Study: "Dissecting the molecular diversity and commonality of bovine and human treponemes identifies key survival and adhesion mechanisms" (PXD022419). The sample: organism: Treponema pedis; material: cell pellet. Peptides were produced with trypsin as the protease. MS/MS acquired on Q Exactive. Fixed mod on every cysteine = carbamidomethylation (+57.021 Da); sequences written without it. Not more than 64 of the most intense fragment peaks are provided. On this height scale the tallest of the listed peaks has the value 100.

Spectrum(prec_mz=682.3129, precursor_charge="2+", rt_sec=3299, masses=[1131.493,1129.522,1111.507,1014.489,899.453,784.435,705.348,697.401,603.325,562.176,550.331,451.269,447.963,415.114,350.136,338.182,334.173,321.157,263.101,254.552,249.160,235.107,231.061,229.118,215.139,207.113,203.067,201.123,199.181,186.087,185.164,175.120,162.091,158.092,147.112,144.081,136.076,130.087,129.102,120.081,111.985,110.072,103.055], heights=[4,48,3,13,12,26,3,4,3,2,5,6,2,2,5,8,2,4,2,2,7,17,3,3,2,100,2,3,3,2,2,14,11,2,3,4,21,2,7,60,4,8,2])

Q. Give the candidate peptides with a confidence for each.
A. SFDDDSFVLYR
P(correct): 99%

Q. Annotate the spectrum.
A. 120.081 imm F | 136.076 imm Y | 158.092 y1-NH3 | 175.120 y1 | 203.067 int. DS | 207.113 a2 | 231.061 int. DD | 235.107 b2 | 263.101 int. FD | 321.157 y2-NH3 | 338.182 y2 | 350.136 b3 | 451.269 y3 | 550.331 y4 | 562.176 b5-H2O | 697.401 y5 | 784.435 y6 | 899.453 y7 | 1014.489 y8 | 1111.507 y9-H2O | 1129.522 y9

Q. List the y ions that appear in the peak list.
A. y1, y2, y3, y4, y5, y6, y7, y8 and y9.

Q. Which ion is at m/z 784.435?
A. m/z 784.435 is due to y6, that is, the last 6 residues (SFVLYR), charge 1+.

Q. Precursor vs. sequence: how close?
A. The calculated m/z is 682.3119, so the error is +1.5 ppm.